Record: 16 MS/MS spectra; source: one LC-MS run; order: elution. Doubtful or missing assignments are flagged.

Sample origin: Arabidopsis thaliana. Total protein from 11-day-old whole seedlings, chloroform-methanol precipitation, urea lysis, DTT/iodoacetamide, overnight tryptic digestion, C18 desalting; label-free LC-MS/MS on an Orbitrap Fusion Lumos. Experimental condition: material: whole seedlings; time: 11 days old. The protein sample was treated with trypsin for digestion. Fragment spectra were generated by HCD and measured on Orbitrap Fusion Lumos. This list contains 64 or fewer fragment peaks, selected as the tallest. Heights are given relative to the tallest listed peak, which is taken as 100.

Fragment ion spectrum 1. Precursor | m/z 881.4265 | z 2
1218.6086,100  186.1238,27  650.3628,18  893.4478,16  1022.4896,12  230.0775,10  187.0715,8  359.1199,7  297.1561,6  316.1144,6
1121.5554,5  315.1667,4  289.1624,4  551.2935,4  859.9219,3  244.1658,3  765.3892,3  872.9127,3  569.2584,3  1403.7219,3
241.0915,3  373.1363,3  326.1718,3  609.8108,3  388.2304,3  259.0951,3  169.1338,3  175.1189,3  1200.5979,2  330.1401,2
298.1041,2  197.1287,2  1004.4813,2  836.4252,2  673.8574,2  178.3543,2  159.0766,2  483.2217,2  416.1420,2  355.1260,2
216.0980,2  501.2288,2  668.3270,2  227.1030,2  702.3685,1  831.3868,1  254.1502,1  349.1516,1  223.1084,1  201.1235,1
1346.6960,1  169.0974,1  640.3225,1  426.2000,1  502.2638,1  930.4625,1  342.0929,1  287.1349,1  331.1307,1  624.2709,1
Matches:
- (+43.01)-GEEGKPVEGADVYVGGR, 0.90
Explained peaks: 175.12 -> y1, 289.16 -> y3, 388.23 -> y4, 551.29 -> y5, 650.36 -> y6, 765.39 -> y7, 836.43 -> y8, 893.45 -> y9, 1022.49 -> y10, 1121.56 -> y11, 1218.61 -> y12, 609.81 -> y12^2, 1346.70 -> y13, 673.86 -> y13^2, 1403.72 -> y14, 702.37 -> y14^2, 230.08 -> b2, 359.12 -> b3, 416.14 -> b4, 1004.48 -> y10-18, 1200.60 -> y12-18, 426.20 -> b8-18^2, 872.91 -> precursor-17^2, 159.08 -> internal EG-28, 169.13 -> internal PV-28, 186.12 -> internal GK, 187.07 -> internal EG, 197.13 -> internal PV, 259.10 -> internal EE, 297.16 -> internal EGK-18, 298.10 -> internal EEG-18, 315.17 -> internal EGK, 316.11 -> internal EEG, 326.17 -> internal PVE, 373.14 -> internal EGAD, 569.26 -> internal PVEGAD

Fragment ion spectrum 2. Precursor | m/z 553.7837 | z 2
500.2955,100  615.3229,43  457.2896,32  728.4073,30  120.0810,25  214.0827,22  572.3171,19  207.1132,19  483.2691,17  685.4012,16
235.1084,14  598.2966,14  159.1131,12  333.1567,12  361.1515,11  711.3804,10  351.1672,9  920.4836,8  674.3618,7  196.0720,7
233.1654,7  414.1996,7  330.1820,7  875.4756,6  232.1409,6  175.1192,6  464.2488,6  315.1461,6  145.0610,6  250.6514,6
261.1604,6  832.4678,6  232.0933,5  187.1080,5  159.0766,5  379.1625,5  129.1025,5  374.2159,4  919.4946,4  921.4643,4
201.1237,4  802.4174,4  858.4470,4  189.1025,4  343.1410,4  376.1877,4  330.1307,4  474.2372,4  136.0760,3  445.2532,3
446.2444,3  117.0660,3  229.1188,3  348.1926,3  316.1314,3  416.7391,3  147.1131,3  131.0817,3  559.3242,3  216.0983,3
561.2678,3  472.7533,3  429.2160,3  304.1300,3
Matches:
- GSSFLDPK(+43.01)GR, 0.90
Explained peaks: 175.12 -> y1, 232.14 -> y2, 500.30 -> y4, 615.32 -> y5, 728.41 -> y6, 875.48 -> y7, 145.06 -> b2, 232.09 -> b3, 379.16 -> b4, 483.27 -> y4-17, 598.30 -> y5-17, 711.38 -> y6-17, 858.45 -> y7-17, 472.75 -> y8-18^2, 214.08 -> b3-18, 361.15 -> b4-18, 474.24 -> b5-18, 429.22 -> b8-18^2, 117.07 -> a2, 351.17 -> a4, 201.12 -> internal LD-28, 207.11 -> internal SF-28, 229.12 -> internal LD, 233.17 -> internal FL-28, 235.11 -> internal SF, 261.16 -> internal FL, 330.18 -> internal SFL-18, 348.19 -> internal SFL, 376.19 -> internal FLD, 120.08 -> F immonium

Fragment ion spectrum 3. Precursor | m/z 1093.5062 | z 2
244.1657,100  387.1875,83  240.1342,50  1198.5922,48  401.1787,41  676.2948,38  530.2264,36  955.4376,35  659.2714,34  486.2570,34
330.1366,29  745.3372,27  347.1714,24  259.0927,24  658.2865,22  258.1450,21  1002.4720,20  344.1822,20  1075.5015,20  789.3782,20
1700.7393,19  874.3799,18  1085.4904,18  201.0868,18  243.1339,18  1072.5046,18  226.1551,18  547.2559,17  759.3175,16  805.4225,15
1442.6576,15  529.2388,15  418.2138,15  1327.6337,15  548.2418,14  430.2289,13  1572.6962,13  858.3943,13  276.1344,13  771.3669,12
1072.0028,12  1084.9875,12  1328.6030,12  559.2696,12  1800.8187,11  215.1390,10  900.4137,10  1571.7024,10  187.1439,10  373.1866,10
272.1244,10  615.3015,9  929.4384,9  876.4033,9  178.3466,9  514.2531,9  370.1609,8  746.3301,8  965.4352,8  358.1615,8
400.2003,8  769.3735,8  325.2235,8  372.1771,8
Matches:
- (+43.01)-TIEVEEDEPVKEGEEGEPK, 0.90
Explained peaks: 244.17 -> y2, 430.23 -> y4, 559.27 -> y5, 745.34 -> y7, 874.38 -> y8, 1002.47 -> y9, 1198.59 -> y11, 1327.63 -> y12, 1442.66 -> y13, 1571.70 -> y14, 1700.74 -> y15, 900.41 -> y16^2, 258.15 -> b2, 387.19 -> b3, 486.26 -> b4, 615.30 -> b5, 226.16 -> y2-18, 240.13 -> b2-18, 1084.99 -> precursor-17^2, 215.14 -> internal IE-28, 243.13 -> internal IE, 259.09 -> internal EE, 325.22 -> internal PVK, 358.16 -> internal EVE, 1085.49 -> precursor-17^2 13C, 1572.70 -> y14 13C

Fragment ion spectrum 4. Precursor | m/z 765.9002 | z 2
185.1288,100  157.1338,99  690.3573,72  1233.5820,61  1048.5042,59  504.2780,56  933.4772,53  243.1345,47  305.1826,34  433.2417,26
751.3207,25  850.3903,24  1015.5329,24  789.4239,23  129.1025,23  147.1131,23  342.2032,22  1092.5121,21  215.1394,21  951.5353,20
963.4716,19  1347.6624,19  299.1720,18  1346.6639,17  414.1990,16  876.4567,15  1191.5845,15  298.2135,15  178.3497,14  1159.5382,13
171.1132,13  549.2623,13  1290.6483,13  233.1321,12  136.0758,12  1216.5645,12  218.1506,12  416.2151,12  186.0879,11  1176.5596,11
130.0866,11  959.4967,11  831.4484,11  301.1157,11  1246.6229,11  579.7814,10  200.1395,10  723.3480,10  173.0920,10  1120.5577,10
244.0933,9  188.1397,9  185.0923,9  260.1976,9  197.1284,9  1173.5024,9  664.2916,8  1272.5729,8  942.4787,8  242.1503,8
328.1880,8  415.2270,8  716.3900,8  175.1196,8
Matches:
- AILGQDGSVWAQSAK, 0.99
Explained peaks: 147.11 -> y1, 218.15 -> y2, 305.18 -> y3, 433.24 -> y4, 504.28 -> y5, 690.36 -> y6, 789.42 -> y7, 876.46 -> y8, 933.48 -> y9, 1048.50 -> y10, 1176.56 -> y11, 1233.58 -> y12, 1346.66 -> y13, 185.13 -> b2, 298.21 -> b3, 129.10 -> y1-18, 130.09 -> y1-17, 200.14 -> y2-18, 415.23 -> y4-18, 416.22 -> y4-17, 1159.54 -> y11-17, 579.78 -> y11-18^2, 1216.56 -> y12-17, 157.13 -> a2, 171.11 -> internal LG, 186.09 -> internal GQ, 244.09 -> internal QD, 299.17 -> internal LGQ, 301.12 -> internal GQD, 414.20 -> internal LGQD, 1347.66 -> y13 13C

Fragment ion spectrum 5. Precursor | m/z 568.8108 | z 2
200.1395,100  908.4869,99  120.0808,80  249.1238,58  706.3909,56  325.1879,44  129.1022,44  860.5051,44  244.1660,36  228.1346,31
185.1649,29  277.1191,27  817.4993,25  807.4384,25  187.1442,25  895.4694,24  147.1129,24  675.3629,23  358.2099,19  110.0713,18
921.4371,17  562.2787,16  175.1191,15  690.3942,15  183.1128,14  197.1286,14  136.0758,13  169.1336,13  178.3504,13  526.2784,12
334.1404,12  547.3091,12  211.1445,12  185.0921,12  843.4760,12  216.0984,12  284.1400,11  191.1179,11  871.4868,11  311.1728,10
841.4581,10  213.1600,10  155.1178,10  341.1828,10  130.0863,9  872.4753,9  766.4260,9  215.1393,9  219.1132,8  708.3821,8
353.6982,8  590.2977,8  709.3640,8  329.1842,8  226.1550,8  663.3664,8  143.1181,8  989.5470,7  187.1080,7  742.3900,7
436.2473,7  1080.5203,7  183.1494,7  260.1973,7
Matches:
- FEGLC(+57.02)K(+43.01)VIK, 0.90
Explained peaks: 147.11 -> y1, 260.20 -> y2, 690.39 -> y5, 860.51 -> y7, 989.55 -> y8, 277.12 -> b2, 334.14 -> b3, 129.10 -> y1-18, 130.09 -> y1-17, 843.48 -> y7-17, 249.12 -> a2, 120.08 -> F immonium

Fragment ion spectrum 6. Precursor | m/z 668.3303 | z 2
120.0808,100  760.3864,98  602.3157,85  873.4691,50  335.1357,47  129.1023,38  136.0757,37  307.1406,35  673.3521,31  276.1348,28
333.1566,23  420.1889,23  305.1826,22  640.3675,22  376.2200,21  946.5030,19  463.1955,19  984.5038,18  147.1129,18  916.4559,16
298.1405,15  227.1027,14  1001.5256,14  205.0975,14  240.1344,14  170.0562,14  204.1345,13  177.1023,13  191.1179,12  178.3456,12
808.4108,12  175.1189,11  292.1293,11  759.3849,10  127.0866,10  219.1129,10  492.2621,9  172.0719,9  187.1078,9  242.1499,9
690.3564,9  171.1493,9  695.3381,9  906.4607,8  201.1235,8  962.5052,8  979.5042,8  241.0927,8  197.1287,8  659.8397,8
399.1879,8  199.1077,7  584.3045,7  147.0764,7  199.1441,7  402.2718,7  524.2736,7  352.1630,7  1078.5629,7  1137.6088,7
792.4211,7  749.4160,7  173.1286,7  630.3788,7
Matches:
- (+43.01)-SGFQISAPEATGK, 0.90
Explained peaks: 147.11 -> y1, 204.13 -> y2, 305.18 -> y3, 376.22 -> y4, 602.32 -> y6, 673.35 -> y7, 760.39 -> y8, 873.47 -> y9, 1001.53 -> y10, 335.14 -> b3, 463.20 -> b4, 129.10 -> y1-18, 187.11 -> y2-17, 584.30 -> y6-18, 984.50 -> y10-17, 492.26 -> y10-18^2, 170.06 -> b2-18, 307.14 -> a3, 173.13 -> internal IS-28, 177.10 -> internal GF-28, 199.11 -> internal PE-28, 201.12 -> internal IS, 205.10 -> internal GF, 227.10 -> internal PE, 242.15 -> internal QI, 276.13 -> internal FQ, 298.14 -> internal APE, 333.16 -> internal GFQ, 399.19 -> internal PEAT, 120.08 -> F immonium

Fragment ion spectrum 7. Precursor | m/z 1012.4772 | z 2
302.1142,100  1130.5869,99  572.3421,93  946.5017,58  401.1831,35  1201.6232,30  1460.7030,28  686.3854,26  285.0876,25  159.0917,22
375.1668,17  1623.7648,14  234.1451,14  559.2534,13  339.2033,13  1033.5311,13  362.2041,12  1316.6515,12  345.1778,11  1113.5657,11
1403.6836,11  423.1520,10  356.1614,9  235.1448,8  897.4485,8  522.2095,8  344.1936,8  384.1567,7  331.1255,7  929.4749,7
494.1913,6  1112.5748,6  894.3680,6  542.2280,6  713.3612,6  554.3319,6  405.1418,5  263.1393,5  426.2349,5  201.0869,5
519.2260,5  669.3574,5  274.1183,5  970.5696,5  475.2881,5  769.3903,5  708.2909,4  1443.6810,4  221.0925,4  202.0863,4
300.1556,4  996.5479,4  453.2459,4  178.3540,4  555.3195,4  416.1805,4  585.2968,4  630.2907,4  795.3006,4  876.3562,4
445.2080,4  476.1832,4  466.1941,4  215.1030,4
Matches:
- WDVYGSDAPSPYNPLQSK, 0.99
Explained peaks: 234.15 -> y2, 362.20 -> y3, 475.29 -> y4, 572.34 -> y5, 686.39 -> y6, 946.50 -> y8, 1033.53 -> y9, 1130.59 -> y10, 1201.62 -> y11, 1316.65 -> y12, 1403.68 -> y13, 1460.70 -> y14, 1623.76 -> y15, 302.11 -> b2, 401.18 -> b3, 894.37 -> b8, 344.19 -> y3-18, 345.18 -> y3-17, 554.33 -> y5-18, 555.32 -> y5-17, 669.36 -> y6-17, 929.47 -> y8-17, 1112.57 -> y10-18, 1113.57 -> y10-17, 1443.68 -> y14-17, 876.36 -> b8-18, 274.12 -> a2, 215.10 -> internal DV, 221.09 -> internal YG, 235.14 -> internal VY-28, 263.14 -> internal VY, 331.13 -> internal GSDA, 339.20 -> internal PLQ, 375.17 -> internal PYN, 423.15 -> internal YGSD, 426.23 -> internal PLQS, 445.21 -> internal PSPY, 453.25 -> internal NPLQ, 559.25 -> internal PSPYN, 713.36 -> internal PYNPLQ, 159.09 -> W immonium

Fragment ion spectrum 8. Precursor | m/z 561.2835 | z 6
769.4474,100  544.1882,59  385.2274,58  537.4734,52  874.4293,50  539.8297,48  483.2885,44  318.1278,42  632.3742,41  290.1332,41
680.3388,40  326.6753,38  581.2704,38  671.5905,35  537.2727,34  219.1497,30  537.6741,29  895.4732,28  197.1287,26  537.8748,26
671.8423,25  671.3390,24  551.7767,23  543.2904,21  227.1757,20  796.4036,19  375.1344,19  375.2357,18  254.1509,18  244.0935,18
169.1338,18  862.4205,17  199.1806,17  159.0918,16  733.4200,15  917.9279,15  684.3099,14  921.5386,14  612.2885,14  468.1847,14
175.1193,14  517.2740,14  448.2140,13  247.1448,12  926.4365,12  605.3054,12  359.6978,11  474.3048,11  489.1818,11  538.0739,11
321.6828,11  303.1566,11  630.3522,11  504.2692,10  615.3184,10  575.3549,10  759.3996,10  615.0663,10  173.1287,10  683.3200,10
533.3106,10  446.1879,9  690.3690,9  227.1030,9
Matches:
- SENHLVPEAIGHLIQGVTVHDGDWDSHGTIK isolated at M+1, 0.60
Explained peaks: 321.68 -> y6^2, 684.31 -> y12^2, 926.44 -> y17^2, 468.18 -> b4, 581.27 -> b5, 680.34 -> b6, 504.27 -> b14^3, 917.93 -> y17-17^2, 537.27 -> b10-17^2, 159.09 -> W immonium

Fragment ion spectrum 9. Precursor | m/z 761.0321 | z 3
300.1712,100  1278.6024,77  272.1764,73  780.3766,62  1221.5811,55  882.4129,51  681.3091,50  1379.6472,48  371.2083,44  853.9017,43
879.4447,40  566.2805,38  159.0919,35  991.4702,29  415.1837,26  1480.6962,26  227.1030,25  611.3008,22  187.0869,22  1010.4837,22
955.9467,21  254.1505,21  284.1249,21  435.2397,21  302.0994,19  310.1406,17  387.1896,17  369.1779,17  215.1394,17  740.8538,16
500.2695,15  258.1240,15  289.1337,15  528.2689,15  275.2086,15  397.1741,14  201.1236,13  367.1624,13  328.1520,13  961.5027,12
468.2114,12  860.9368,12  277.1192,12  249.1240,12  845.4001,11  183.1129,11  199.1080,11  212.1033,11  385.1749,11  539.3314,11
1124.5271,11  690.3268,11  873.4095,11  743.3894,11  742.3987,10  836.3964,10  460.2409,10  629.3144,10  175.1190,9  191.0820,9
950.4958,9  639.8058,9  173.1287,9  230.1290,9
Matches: no peptide assigned

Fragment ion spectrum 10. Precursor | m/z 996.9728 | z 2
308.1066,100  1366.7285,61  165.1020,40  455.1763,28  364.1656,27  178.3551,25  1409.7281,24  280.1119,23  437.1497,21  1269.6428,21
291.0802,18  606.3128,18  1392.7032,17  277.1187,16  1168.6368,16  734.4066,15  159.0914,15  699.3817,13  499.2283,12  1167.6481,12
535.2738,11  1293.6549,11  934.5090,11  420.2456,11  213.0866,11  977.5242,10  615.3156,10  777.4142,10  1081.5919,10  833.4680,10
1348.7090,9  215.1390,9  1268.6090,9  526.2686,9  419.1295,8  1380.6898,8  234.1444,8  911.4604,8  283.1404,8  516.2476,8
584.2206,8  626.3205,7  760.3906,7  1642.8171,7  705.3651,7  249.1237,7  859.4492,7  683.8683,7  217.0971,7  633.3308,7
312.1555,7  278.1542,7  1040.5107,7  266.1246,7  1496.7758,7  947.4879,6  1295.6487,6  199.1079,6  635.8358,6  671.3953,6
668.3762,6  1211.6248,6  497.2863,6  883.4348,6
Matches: unidentified

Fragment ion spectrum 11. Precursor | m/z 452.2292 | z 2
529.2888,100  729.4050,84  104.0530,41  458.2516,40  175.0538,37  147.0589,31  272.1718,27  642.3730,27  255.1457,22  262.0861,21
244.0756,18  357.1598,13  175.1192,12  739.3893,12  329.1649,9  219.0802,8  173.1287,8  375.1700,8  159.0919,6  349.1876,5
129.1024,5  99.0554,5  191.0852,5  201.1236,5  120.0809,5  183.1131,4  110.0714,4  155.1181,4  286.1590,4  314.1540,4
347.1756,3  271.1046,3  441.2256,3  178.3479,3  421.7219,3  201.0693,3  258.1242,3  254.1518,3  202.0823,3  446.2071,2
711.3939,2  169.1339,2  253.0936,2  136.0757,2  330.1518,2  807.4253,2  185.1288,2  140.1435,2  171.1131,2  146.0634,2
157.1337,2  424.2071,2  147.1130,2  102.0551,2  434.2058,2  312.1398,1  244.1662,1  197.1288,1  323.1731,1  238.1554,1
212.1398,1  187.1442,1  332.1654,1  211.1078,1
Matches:
- (+43.01)-MSIAWPR, 0.90
Explained peaks: 175.12 -> y1, 272.17 -> y2, 458.25 -> y3, 529.29 -> y4, 642.37 -> y5, 729.41 -> y6, 175.05 -> b1, 262.09 -> b2, 375.17 -> b3, 446.21 -> b4, 255.15 -> y2-17, 441.23 -> y3-17, 711.39 -> y6-18, 244.08 -> b2-18, 357.16 -> b3-18, 147.06 -> a1, 347.18 -> a3, 157.13 -> internal IA-28, 173.13 -> internal SI-28, 183.11 -> internal SI-18, 185.13 -> internal IA, 201.12 -> internal SI, 258.12 -> internal AW, 104.05 -> M immonium, 159.09 -> W immonium

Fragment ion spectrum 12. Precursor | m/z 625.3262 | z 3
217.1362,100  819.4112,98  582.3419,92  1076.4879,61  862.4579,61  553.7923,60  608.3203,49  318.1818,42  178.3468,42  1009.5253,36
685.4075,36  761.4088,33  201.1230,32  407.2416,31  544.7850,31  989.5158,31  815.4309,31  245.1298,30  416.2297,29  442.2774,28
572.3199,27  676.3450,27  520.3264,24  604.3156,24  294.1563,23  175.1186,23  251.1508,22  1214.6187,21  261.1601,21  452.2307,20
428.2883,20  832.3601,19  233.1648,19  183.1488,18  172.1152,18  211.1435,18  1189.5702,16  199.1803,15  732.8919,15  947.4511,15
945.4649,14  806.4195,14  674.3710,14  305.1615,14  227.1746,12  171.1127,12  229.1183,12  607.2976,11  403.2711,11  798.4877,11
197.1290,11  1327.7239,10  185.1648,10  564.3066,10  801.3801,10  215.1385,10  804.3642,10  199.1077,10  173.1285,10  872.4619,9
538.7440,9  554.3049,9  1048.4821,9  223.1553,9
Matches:
- MIYRPDNGEILGVHIF, 0.90
Explained peaks: 416.23 -> y3, 572.32 -> y5, 685.41 -> y6, 798.49 -> y7, 815.43 -> y14^2, 245.13 -> b2, 564.31 -> b4, 947.45 -> b8, 1076.49 -> b9, 538.74 -> b9^2, 1189.57 -> b10, 261.16 -> y2-18, 806.42 -> y14-18^2, 217.14 -> a2, 294.16 -> internal GVH, 407.24 -> internal LGVH

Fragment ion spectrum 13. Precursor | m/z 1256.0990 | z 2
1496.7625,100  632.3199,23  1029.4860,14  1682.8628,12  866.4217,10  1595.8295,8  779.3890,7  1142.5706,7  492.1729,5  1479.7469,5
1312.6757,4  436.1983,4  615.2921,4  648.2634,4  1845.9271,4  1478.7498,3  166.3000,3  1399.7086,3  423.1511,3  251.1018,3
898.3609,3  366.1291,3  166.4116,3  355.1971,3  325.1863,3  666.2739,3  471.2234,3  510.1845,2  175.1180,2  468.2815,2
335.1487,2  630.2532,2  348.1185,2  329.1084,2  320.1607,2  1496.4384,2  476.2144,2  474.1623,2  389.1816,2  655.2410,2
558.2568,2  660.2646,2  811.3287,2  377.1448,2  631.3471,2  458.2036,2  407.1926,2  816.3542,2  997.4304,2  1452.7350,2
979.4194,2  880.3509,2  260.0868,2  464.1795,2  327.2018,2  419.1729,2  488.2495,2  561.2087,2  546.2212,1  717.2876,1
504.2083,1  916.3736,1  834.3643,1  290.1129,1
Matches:
- GVYSDGSYSVPSGLIYSFPVTC(+57.02)R, 0.99
Explained peaks: 175.12 -> y1, 335.15 -> y2, 436.20 -> y3, 632.32 -> y5, 779.39 -> y6, 866.42 -> y7, 1029.49 -> y8, 1142.57 -> y9, 1312.68 -> y11, 1399.71 -> y12, 1496.76 -> y13, 1595.83 -> y14, 1682.86 -> y15, 1845.93 -> y16, 320.16 -> b3, 407.19 -> b4, 666.27 -> b7, 916.37 -> b9, 419.17 -> y3-17, 615.29 -> y5-17, 1478.75 -> y13-18, 1479.75 -> y13-17, 389.18 -> b4-18, 504.21 -> b5-18, 648.26 -> b7-18, 811.33 -> b8-18, 898.36 -> b9-18, 997.43 -> b10-18, 251.10 -> internal YS, 260.09 -> internal SDG, 348.12 -> internal YSD-18, 355.20 -> internal PSGL, 366.13 -> internal YSD, 423.15 -> internal YSDG, 468.28 -> internal PSGLI, 631.35 -> internal PSGLIY

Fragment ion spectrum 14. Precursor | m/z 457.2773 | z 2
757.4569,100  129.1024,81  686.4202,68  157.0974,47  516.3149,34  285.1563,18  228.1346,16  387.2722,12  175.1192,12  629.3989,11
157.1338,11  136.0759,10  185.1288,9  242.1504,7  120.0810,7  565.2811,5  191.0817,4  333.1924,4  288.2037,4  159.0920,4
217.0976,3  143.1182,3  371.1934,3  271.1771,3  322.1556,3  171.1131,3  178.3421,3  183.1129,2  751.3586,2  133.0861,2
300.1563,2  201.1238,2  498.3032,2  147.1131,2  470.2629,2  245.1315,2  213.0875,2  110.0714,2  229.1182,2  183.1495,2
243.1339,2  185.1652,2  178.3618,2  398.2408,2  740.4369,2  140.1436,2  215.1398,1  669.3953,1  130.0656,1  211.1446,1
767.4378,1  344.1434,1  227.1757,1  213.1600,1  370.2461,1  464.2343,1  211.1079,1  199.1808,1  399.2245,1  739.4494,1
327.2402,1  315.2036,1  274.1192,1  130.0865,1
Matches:
- (+43.01)-IAGLEVLR, 0.85
Explained peaks: 175.12 -> y1, 288.20 -> y2, 387.27 -> y3, 516.31 -> y4, 629.40 -> y5, 315.20 -> y5^2, 686.42 -> y6, 757.46 -> y7, 157.10 -> b1, 228.13 -> b2, 285.16 -> b3, 398.24 -> b4, 271.18 -> y2-17, 370.25 -> y3-17, 498.30 -> y4-18, 669.40 -> y6-17, 740.44 -> y7-17, 129.10 -> a1, 143.12 -> internal GL-28, 171.11 -> internal GL, 185.17 -> internal VL-28, 201.12 -> internal EV-28, 211.11 -> internal EV-18, 213.16 -> internal VL, 215.14 -> internal LE-28, 229.12 -> internal EV, 242.15 -> internal AGL, 243.13 -> internal LE, 300.16 -> internal GLE, 371.19 -> internal AGLE, 399.22 -> internal GLEV

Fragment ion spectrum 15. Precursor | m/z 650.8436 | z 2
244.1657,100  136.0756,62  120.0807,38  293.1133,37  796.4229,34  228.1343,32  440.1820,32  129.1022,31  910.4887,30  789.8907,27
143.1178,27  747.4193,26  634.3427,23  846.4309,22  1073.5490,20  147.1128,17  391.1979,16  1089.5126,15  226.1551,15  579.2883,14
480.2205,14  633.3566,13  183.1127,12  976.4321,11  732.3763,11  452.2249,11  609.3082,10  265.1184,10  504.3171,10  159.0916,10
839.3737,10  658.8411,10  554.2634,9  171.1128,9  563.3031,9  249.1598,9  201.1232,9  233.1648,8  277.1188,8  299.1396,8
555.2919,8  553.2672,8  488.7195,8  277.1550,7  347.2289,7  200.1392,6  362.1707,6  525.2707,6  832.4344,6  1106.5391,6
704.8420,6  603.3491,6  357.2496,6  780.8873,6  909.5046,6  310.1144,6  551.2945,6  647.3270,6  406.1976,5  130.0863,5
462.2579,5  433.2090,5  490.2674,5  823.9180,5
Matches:
- (+43.01)-AIYYLATDSLK, 0.85
Explained peaks: 147.11 -> y1, 347.23 -> y3, 462.26 -> y4, 563.30 -> y5, 634.34 -> y6, 747.42 -> y7, 910.49 -> y8, 1073.55 -> y9, 228.13 -> b2, 391.20 -> b3, 554.26 -> b4, 129.10 -> y1-18, 130.09 -> y1-17, 200.14 -> a2, 136.08 -> Y immonium

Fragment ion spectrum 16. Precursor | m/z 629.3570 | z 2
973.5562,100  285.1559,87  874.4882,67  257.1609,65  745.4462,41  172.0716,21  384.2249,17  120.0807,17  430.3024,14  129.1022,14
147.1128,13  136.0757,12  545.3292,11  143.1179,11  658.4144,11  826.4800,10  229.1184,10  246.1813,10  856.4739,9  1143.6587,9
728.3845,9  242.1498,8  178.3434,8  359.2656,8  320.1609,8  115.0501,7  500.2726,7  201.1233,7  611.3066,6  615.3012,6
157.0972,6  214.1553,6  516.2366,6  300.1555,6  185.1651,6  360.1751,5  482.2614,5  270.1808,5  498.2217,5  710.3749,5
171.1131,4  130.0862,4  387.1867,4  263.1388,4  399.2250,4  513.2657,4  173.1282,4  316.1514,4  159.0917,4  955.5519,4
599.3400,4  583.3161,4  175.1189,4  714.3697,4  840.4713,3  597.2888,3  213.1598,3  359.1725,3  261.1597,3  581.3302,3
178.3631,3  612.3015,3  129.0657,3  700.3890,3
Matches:
- (+43.01)-AGIVESLDALVK, 0.90
Explained peaks: 147.11 -> y1, 246.18 -> y2, 359.27 -> y3, 430.30 -> y4, 545.33 -> y5, 658.41 -> y6, 745.45 -> y7, 874.49 -> y8, 973.56 -> y9, 1143.66 -> y11, 115.05 -> b1, 172.07 -> b2, 285.16 -> b3, 384.22 -> b4, 513.27 -> b5, 129.10 -> y1-18, 130.09 -> y1-17, 856.47 -> y8-18, 955.55 -> y9-18, 257.16 -> a3, 143.12 -> internal GI-28, 171.11 -> internal GI, 173.13 -> internal SL-28, 185.17 -> internal IV-28, 201.12 -> internal SL, 213.16 -> internal IV, 229.12 -> internal VE, 270.18 -> internal GIV, 300.16 -> internal LDA, 316.15 -> internal VES, 387.19 -> internal SLDA, 399.23 -> internal GIVE